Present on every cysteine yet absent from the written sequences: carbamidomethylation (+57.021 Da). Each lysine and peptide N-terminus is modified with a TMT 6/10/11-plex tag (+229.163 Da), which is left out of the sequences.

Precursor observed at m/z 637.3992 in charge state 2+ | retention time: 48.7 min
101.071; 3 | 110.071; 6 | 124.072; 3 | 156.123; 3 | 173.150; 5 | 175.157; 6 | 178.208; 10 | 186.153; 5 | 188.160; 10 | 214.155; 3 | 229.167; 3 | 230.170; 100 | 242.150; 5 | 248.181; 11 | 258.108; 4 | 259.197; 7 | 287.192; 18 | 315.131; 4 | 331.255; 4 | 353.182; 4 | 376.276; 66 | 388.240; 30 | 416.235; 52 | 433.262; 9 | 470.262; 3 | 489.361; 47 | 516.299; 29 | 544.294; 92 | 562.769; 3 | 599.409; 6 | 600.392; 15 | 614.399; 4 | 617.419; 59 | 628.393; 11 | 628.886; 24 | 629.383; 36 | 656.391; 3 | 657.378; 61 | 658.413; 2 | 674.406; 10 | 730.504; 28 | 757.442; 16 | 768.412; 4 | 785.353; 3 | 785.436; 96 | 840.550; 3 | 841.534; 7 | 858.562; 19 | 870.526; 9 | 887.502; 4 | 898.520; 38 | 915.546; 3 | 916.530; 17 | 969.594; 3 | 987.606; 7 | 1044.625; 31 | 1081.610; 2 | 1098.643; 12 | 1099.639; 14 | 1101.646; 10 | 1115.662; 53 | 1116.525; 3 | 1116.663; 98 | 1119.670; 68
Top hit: GEQIQLK
How sure: 0.99
Chemical formula: C51[13C]8H102N12[15N]2O16
Monoisotopic mass: 1272.7807 Da
Cleavages seen: 6 of 6
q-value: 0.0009
Source protein: Complement C5 (C5, A0ABI7X0N2)
Location: 837-843
Organism: Felis catus
Order taken from the database: none
Annotation:
101.071; 3 imm(Q) | 110.071; 6 unknown | 124.072; 3 unknown | 156.123; 3 unknown | 173.150; 5 unknown | 175.157; 6 unknown | 178.208; 10 unknown | 186.153; 5 unknown | 188.160; 10 unknown | 214.155; 3 internal QI-CO | 229.167; 3 unknown | 230.170; 100 tag ion | 242.150; 5 internal QI | 248.181; 11 unknown | 258.108; 4 internal EQ | 259.197; 7 a1 | 287.192; 18 b1 | 315.131; 4 unknown | 331.255; 4 unknown | 353.182; 4 unknown | 376.276; 66 y1 | 388.240; 30 a2 | 416.235; 52 b2 | 433.262; 9 unknown | 470.262; 3 unknown | 489.361; 47 y2 | 516.299; 29 a3 | 544.294; 92 b3 | 562.769; 3 unknown | 599.409; 6 y3-H2O | 600.392; 15 y3-NH3 | 614.399; 4 unknown | 617.419; 59 y3 | 628.393; 11 p-H2O²⁺ | 628.886; 24 p-NH3²⁺ | 629.383; 36 a4 | 656.391; 3 unknown | 657.378; 61 b4 | 658.413; 2 unknown | 674.406; 10 unknown | 730.504; 28 y4 | 757.442; 16 a5 | 768.412; 4 b5-NH3 | 785.353; 3 unknown | 785.436; 96 b5 | 840.550; 3 unknown | 841.534; 7 y5-NH3 | 858.562; 19 y5 | 870.526; 9 a6 | 887.502; 4 unknown | 898.520; 38 b6 | 915.546; 3 unknown | 916.530; 17 unknown | 969.594; 3 y6-H2O | 987.606; 7 y6 | 1044.625; 31 unknown | 1081.610; 2 unknown | 1098.643; 12 unknown | 1099.639; 14 unknown | 1101.646; 10 unknown | 1115.662; 53 unknown | 1116.525; 3 unknown | 1116.663; 98 unknown | 1119.670; 68 unknown

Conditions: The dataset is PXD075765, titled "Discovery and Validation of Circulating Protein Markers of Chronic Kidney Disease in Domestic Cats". Taxon: Felis catus. Peptides were produced with trypsin as the protease. Tandem mass spectra were obtained on Orbitrap Fusion Lumos.